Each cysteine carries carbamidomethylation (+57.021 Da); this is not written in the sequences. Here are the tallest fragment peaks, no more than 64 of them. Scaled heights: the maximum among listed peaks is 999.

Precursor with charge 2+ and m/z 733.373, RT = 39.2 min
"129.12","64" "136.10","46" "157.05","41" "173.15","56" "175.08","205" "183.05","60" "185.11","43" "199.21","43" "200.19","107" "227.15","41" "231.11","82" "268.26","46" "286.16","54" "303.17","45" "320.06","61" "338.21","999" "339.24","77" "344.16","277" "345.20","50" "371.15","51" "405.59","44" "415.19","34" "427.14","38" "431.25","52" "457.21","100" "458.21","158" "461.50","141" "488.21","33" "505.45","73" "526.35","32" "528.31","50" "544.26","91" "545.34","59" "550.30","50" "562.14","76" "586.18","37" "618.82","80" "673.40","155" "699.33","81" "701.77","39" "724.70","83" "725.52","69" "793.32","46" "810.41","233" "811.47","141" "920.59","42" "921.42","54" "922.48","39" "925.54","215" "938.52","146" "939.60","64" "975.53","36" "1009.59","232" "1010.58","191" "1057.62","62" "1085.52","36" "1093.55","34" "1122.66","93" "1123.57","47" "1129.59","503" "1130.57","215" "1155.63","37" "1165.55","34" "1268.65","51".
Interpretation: DDLLAQHELQQR (0.99)
Monoisotopic mass: 1464.7321 Da
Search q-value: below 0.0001
Protein: Putative aminotransferase MSMEG_6286/MSMEI_6121 (MSMEG_6286, A0R5R7)
Residues: 9-20
Precursor neutral mass: 1464.731 Da
Residues the ladder does not order: none
Identified fragments:
"129.12","64"[unknown] "136.10","46"[unknown] "157.05","41"[y1-H2O] "173.15","56"[unknown] "175.08","205"[y1] "183.05","60"[unknown] "185.11","43"[unknown] "199.21","43"[unknown] "200.19","107"[unknown] "227.15","41"[unknown] "231.11","82"[b2] "268.26","46"[unknown] "286.16","54"[y2-NH3] "303.17","45"[y2] "320.06","61"[unknown] "338.21","999"[unknown] "339.24","77"[unknown] "344.16","277"[b3] "345.20","50"[unknown] "371.15","51"[unknown] "405.59","44"[unknown] "415.19","34"[unknown] "427.14","38"[unknown] "431.25","52"[y3] "457.21","100"[b4] "458.21","158"[unknown] "461.50","141"[unknown] "488.21","33"[unknown] "505.45","73"[y8++] "526.35","32"[y4-H2O] "528.31","50"[b5] "544.26","91"[y4] "545.34","59"[unknown] "550.30","50"[unknown] "562.14","76"[unknown] "586.18","37"[unknown] "618.82","80"[unknown] "673.40","155"[y5] "699.33","81"[unknown] "701.77","39"[unknown] "724.70","83"[precursor-H2O++] "725.52","69"[unknown] "793.32","46"[unknown] "810.41","233"[y6] "811.47","141"[y6 13C] "920.59","42"[unknown] "921.42","54"[y7-NH3] "922.48","39"[b8] "925.54","215"[unknown] "938.52","146"[y7] "939.60","64"[y7 13C] "975.53","36"[unknown] "1009.59","232"[y8] "1010.58","191"[y8 13C] "1057.62","62"[unknown] "1085.52","36"[unknown] "1093.55","34"[unknown] "1122.66","93"[y9] "1123.57","47"[y9 13C] "1129.59","503"[unknown] "1130.57","215"[unknown] "1155.63","37"[unknown] "1165.55","34"[unknown] "1268.65","51"[unknown].

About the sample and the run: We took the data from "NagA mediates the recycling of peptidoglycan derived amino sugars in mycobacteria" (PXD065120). The sample originates from Mycolicibacterium smegmatis. The sample: material: whole cells; medium: Middlebrook 7H9; time: mid-exponential phase (OD600 0.8); genotype: wild type. The protease used was trypsin. MS/MS acquired on Orbitrap Fusion. The fragment scans are low resolution (about ±0.5 m/z).